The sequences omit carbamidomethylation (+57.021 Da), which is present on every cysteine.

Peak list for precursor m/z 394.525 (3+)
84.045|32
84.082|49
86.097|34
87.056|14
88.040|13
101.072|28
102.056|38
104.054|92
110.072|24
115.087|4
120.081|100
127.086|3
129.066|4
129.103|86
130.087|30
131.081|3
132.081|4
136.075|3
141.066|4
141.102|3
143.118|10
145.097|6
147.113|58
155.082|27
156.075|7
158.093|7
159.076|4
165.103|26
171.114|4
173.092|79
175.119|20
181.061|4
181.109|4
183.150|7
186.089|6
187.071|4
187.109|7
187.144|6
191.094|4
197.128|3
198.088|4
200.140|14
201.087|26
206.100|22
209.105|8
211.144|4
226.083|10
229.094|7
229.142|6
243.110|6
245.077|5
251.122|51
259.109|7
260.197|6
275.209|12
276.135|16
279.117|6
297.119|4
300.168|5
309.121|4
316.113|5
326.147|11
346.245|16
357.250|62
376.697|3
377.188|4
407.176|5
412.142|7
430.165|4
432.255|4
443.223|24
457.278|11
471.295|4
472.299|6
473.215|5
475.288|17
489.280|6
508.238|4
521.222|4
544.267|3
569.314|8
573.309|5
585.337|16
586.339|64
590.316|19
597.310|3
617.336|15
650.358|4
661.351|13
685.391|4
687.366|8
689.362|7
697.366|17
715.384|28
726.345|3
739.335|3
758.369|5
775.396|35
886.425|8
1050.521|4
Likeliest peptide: MFQNADEAKK (99%)
PTMs: none | Theoretical neutral mass: 1180.5547 Da | Share of listed intensity explained: 50% | Protein match: Glutamine synthetase (glnA3, A0ABY3Z7X3) | Observed mass: 1180.553 Da | Residues the ladder does not order: none
Peak annotations:
mz,ion
147.113,y1
275.209,y2
346.245,y3
475.288,y4
590.316,y5
661.351,y6
775.396,y7
1050.521,y9
279.117,b2
407.176,b3
521.222,b4
129.103,y1-H2O
130.087,y1-NH3
457.278,y4-H2O
229.142,y4-H2O++
758.369,y7-NH3
886.425,y8-NH3
443.223,y8-H2O++
251.122,a2
316.113,internal ADE
84.045,imm E-H2O
84.082,imm K-NH3
87.056,imm N
88.040,imm D
101.072,imm Q
102.056,imm E
104.054,imm M
120.081,imm F

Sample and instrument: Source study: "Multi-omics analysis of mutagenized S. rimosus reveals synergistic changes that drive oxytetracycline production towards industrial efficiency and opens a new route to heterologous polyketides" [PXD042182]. Taxon: Streptomyces rimosus subsp. rimosus. Recorded for this sample: material: cells. Enzyme: trypsin. MS used: Q Exactive HF. Where isotope peaks gave a fragment's charge, it was converted to its singly charged m/z.